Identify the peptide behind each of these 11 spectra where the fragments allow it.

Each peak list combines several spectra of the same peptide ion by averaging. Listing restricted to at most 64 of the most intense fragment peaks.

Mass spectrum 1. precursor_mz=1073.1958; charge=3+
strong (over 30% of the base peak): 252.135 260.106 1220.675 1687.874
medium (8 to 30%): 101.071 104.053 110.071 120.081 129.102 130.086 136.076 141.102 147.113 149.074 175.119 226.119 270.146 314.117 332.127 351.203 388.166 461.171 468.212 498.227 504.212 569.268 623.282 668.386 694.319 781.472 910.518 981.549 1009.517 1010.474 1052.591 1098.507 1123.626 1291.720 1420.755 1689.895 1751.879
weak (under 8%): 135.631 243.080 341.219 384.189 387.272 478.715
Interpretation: MQQPAQSNAAAPATVPSM[+15.9949]EAPAAAEISGHIVR (prob. 90%)
Elemental formula: C135H221N41O46S2
Matched intensity: 74%
Order not fixed by the main ion series: M1-Q2, P4-A11, P12-V15, P16-M18, S27-H29, I30-V31
Interpreted peaks:
- imm. Q, 101.071
- imm. M, 104.053
- imm. H, 110.071
- y1, 175.119
- int QP, 226.119
- b2-NH3, 243.080
- int PAT-H2O, 252.135
- b2, 260.106
- int PAT, 270.146
- int PSM[+15.9949]-H2O, 314.117
- int PSM[+15.9949], 332.127
- int PAQS, 384.189
- y3, 387.272
- b3, 388.166
- int PSM[+15.9949]E, 461.171
- int PAQSN, 498.227
- int PAQSNA, 569.268
- y6, 668.386
- y7, 781.472
- y8, 910.518
- y9, 981.549
- y10, 1052.591
- b11, 1098.507
- y11, 1123.626
- y12, 1220.675
- y13, 1291.720
- y14, 1420.755
- y17-CH4SO, 1687.874
- y17, 1751.879

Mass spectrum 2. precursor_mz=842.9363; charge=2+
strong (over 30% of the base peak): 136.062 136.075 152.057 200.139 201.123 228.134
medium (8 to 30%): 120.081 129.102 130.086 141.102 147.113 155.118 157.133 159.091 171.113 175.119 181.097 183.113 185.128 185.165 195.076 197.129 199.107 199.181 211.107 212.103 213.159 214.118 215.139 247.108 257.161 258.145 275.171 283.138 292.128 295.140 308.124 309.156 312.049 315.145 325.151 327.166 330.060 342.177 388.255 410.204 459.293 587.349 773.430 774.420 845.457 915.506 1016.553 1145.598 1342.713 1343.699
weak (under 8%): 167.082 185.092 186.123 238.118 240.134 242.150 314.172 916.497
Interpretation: NINPTQ[+0.9840]TAAWQALQK (prob. 50%); or NIN[+0.9840]PTQTAAWQALQK (prob. 45%)
Positional isomers that this scan does not fully resolve.
Interpreted peaks for the leading candidate:
- y1-H2O, 129.102
- y1-NH3, 130.086
- y1, 147.113
- imm. W, 159.091
- a2, 200.139
- b2-NH3, 211.107
- b2, 228.134
- y2-H2O, 257.161
- y2-NH3, 258.145
- y2, 275.171
- b3-NH3, 325.151
- b3, 342.177
- y3, 388.255
- y4, 459.293
- y5, 587.349
- y6, 773.430
- y8, 915.506
- y8 M+1, 916.497
- y9, 1016.553
- y10, 1145.598
- y12, 1343.699

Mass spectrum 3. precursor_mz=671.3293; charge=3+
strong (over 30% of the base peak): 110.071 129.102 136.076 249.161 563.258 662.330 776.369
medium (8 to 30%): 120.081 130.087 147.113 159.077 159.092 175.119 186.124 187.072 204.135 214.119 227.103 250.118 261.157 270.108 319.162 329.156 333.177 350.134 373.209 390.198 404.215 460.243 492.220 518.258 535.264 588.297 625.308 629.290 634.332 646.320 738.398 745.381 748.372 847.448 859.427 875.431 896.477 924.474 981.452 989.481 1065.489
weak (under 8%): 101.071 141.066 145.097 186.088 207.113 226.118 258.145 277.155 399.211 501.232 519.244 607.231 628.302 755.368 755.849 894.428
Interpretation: NQRPELWHNYN[+0.9840]GQINK (prob. 90%)
Elemental formula: C88H130N28O27
Matched intensity: 32%
Order not fixed by the main ion series: N1-R3, P4-E5, H8-N9, Y10-G12, Q13-I14
Interpreted peaks:
- imm. Q, 101.071
- imm. H, 110.071
- y1-H2O, 129.102
- y1-NH3, 130.087
- imm. Y, 136.076
- y1, 147.113
- imm. W, 159.092
- y2, 261.157
- b3, 399.211
- b9²⁺, 588.297
- b5, 625.308
- y10-NH3²⁺, 629.290
- b6, 738.398
- b12²⁺, 755.849
- a7, 896.477
- b7, 924.474

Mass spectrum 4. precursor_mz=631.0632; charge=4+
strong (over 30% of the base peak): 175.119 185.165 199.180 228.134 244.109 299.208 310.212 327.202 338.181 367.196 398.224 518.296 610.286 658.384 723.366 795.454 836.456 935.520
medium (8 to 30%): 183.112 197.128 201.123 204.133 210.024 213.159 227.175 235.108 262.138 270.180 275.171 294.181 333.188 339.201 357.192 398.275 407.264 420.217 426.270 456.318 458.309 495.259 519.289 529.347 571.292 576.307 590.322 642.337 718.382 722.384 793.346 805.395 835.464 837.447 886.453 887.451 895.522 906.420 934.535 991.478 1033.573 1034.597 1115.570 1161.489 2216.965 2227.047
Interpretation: NGGTATTVSMGNGGVLLADSGAAVSGTR (prob. 90%)
Elemental formula: C101H173N33O40S
Matched intensity: 9%
Order not fixed by the main ion series: N1-L17, A18-S20, G21-A22, G26-T27
Interpreted peaks:
- y1, 175.119
- y3, 333.188
- y4, 420.217
- y5, 519.289
- y6, 590.322
- y8, 718.382
- y11, 991.478

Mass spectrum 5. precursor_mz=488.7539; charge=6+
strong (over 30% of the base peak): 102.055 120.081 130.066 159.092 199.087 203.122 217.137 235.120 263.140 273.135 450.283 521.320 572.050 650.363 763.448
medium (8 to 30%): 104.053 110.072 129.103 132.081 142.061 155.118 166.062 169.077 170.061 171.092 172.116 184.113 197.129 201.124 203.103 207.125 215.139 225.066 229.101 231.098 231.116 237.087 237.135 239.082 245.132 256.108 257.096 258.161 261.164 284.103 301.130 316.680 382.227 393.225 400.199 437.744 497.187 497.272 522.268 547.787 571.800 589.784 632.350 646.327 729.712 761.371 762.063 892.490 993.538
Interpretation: NWVMIPHVTHFDKTDITELEAFRK (prob. 90%)
Elemental formula: C134H203N35O37S
Matched intensity: 60%
Order not fixed by the main ion series: N1-W2, M4-I5, H7-I16, F22-K24
Interpreted peaks:
- imm. E, 102.055
- imm. M, 104.053
- imm. H, 110.072
- imm. F, 120.081
- y1-H2O, 129.103
- imm. W, 159.092
- int IT-H2O, 197.129
- int VT, 201.124
- int TE-CO, 203.103
- int VM-CO, 203.122
- int PH-CO, 207.125
- int IT, 215.139
- int MI-CO, 217.137
- int TE, 231.098
- int VM, 231.116
- int PH, 235.120
- int HV, 237.135
- int MI, 245.132
- y4²⁺, 261.164
- a2, 273.135
- b2-NH3, 284.103
- b2, 301.130
- y5-H2O²⁺, 316.680
- y6²⁺, 382.227
- b3, 400.199
- y7-H2O²⁺, 437.744
- y3, 450.283
- y8²⁺, 497.272
- y4, 521.320
- y5-H2O, 632.350
- y5, 650.363
- y18³⁺, 729.712
- y19³⁺, 762.063
- y6, 763.448
- y7, 892.490
- y8, 993.538

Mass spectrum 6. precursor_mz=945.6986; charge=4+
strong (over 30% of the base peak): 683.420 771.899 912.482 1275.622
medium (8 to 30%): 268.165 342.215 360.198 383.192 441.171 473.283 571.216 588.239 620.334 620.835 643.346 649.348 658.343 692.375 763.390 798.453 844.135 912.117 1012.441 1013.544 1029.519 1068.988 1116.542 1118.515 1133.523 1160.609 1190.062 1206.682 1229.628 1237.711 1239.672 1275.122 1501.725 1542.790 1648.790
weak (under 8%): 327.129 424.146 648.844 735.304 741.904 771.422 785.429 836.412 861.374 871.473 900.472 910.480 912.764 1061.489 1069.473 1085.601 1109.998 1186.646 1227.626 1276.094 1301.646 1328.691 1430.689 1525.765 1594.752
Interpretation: NPDNFFAEN[+0.9840]EQ[+0.9840]AAFHPGHIVPGLDFTNDPLLQGR (prob. 70%); or NPDN[+0.9840]FFAEN[+0.9840]EQAAFHPGHIVPGLDFTNDPLLQGR (prob. 15%)
Positional isomers that this scan does not fully resolve.
Interpreted peaks for the leading candidate:
- int PGL, 268.165
- b3, 327.129
- y6²⁺, 342.215
- y3, 360.198
- int PGLD, 383.192
- b4-NH3, 424.146
- b4, 441.171
- y4, 473.283
- b5-NH3, 571.216
- b5, 588.239
- y6, 683.420
- b6, 735.304
- y14-NH3²⁺, 763.390
- y14²⁺, 771.899
- y7, 798.453
- y8, 912.482
- y9, 1013.544
- y10, 1160.609
- y23-H2O²⁺, 1227.626
- y11, 1275.622
- y14-NH3, 1525.765
- y14, 1542.790

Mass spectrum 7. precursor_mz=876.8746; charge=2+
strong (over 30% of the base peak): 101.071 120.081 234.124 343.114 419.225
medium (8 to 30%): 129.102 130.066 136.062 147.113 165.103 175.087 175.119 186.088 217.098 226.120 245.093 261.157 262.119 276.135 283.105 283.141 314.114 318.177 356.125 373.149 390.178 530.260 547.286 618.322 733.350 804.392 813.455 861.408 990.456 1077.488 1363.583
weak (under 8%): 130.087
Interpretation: NFQGN[+0.9840]NSEGADAQTGNK (prob. 55%); or NFQGNN[+0.9840]SEGADAQTGNK (prob. 45%)
Positional isomers that this scan does not fully resolve.
Interpreted peaks for the leading candidate:
- imm. Q, 101.071
- imm. F, 120.081
- y1-H2O, 129.102
- y1-NH3, 130.087
- y1, 147.113
- int QG, 186.088
- a2, 234.124
- b2-NH3, 245.093
- y2, 261.157
- b2, 262.119
- int FQ, 276.135
- y3, 318.177
- b3-NH3, 373.149
- b3, 390.178
- y4, 419.225
- y5-NH3, 530.260
- y5, 547.286
- y6, 618.322
- y7, 733.350
- y8, 804.392
- y9, 861.408
- y10, 990.456
- y11, 1077.488
- y14, 1363.583

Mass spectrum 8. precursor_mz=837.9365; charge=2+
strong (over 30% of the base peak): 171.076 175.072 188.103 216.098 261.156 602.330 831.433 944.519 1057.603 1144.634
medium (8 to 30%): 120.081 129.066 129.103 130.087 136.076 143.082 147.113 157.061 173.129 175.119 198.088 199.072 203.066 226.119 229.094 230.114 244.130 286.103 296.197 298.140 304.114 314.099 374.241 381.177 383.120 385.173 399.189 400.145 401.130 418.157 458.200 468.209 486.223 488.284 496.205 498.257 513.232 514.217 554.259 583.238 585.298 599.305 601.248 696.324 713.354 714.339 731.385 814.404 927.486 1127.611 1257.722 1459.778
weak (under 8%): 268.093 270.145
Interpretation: NTN[+0.9840]SLSLITQNNINK (prob. 99%)
Elemental formula: C69H119N21O27
Matched intensity: 71%
Order not fixed by the main ion series: N1-T2, N3-S4, T9-Q10
Interpreted peaks:
- y1-H2O, 129.103
- y1-NH3, 130.087
- y1, 147.113
- int N[+0.9840]S-CO, 175.072
- a2, 188.103
- b2-H2O, 198.088
- b2-NH3, 199.072
- int N[+0.9840]S, 203.066
- b2, 216.098
- int NN, 229.094
- int TQ, 230.114
- y2-NH3, 244.130
- y2, 261.156
- int TN[+0.9840]S-H2O, 286.103
- int TN[+0.9840]S, 304.114
- b3-NH3, 314.099
- y3, 374.241
- b4-H2O, 400.145
- b4-NH3, 401.130
- b4, 418.157
- int TQNN, 458.200
- y4, 488.284
- b5-H2O, 513.232
- b5-NH3, 514.217
- y5-NH3, 585.298
- b6-NH3, 601.248
- y5, 602.330
- b7-H2O, 713.354
- y7-NH3, 814.404
- y7, 831.433
- b9-H2O, 927.486
- y8, 944.519
- y9, 1057.603
- y10-NH3, 1127.611
- y10, 1144.634
- y11, 1257.722
- y13, 1459.778

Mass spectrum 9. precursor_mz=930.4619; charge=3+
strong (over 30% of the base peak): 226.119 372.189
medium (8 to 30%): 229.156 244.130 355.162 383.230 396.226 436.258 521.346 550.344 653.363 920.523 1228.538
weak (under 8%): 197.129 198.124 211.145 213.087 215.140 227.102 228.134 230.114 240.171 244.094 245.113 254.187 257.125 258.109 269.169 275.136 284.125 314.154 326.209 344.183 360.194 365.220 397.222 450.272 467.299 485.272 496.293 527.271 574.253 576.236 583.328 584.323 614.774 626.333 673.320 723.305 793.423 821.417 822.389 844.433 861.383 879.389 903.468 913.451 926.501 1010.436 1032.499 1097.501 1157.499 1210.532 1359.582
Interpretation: MSLEDFVGMFAM[+15.9949]PALNVPAVPAIPQQ (prob. 90%)
Elemental formula: C126H197N29O36S3
Matched intensity: 61%
Order not fixed by the main ion series: M1-D5, V7-G8, M12-V17, P18-V20, P21-A22
Interpreted peaks:
- int VP, 197.129
- int PQ-CO, 198.124
- int IP, 211.145
- int PQ, 226.119
- int LN, 228.134
- y2-H2O, 257.125
- y2-NH3, 258.109
- y2, 275.136
- b3-H2O, 314.154
- y3-NH3, 355.162
- int PAVP, 365.220
- y3, 372.189
- int PALN, 396.226
- int PALN M+1, 397.222
- int PAVPA, 436.258
- y4, 485.272
- b5, 576.236
- y6, 653.363
- b6, 723.305
- b8-H2O, 861.383
- b8, 879.389
- y9, 920.523
- b9, 1010.436
- b10, 1157.499
- b11-H2O, 1210.532
- b11, 1228.538

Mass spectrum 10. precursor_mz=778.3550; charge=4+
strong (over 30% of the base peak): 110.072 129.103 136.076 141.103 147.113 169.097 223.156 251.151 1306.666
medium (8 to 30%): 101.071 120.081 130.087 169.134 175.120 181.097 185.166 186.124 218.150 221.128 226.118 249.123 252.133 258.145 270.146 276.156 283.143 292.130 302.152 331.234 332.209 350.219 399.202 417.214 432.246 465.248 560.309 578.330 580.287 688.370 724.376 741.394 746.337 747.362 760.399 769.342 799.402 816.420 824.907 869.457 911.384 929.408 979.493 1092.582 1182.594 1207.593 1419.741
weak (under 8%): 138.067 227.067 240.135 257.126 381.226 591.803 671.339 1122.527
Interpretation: PATFYQM[+15.9949]QDN[+0.9840]GKPVEGHASQM[+15.9949]HYELAK (prob. 90%)
Elemental formula: C135H200N36O45S2
Matched intensity: 39%
Order not fixed by the main ion series: P1-A2, Y5-A18, S19-M21, H22-E24
Interpreted peaks:
- imm. Q, 101.071
- imm. H, 110.072
- imm. F, 120.081
- y1-H2O, 129.103
- y1-NH3, 130.087
- imm. Y, 136.076
- a2, 141.103
- y1, 147.113
- b2, 169.097
- y2, 218.150
- b3-H2O, 252.133
- b3, 270.146
- y3, 331.234
- b4-H2O, 399.202
- b4, 417.214
- y6, 760.399
- y9, 1122.527

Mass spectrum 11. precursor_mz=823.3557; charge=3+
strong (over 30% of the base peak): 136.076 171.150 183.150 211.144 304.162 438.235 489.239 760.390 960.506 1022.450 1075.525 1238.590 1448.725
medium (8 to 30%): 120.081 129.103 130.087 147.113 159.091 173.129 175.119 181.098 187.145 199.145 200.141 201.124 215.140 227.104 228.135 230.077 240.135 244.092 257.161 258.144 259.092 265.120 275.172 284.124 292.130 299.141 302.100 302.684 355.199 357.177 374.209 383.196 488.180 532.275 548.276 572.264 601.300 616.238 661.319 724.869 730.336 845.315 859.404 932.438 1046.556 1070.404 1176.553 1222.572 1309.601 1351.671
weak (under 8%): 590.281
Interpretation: N[+0.9840]GEWQNDVGSASSIYEEYYQK (prob. 99%)
Elemental formula: C108H150N26O41
Matched intensity: 30%
Order not fixed by the main ion series: N1-E3, N6-D7, V8-A11, S13-I14, Y15-E16
Interpreted peaks:
- y1-H2O, 129.103
- y1-NH3, 130.087
- imm. Y, 136.076
- y1, 147.113
- imm. W, 159.091
- y2-H2O, 257.161
- y2-NH3, 258.144
- y2, 275.172
- b3, 302.100
- y3, 438.235
- b4, 488.180
- y4, 601.300
- b5, 616.238
- y5, 730.336
- b7, 845.315
- y7, 1022.450
- y9, 1222.572
- y10, 1309.601

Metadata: The sample was obtained from Escherichia coli. Which fragmentation method? HCD.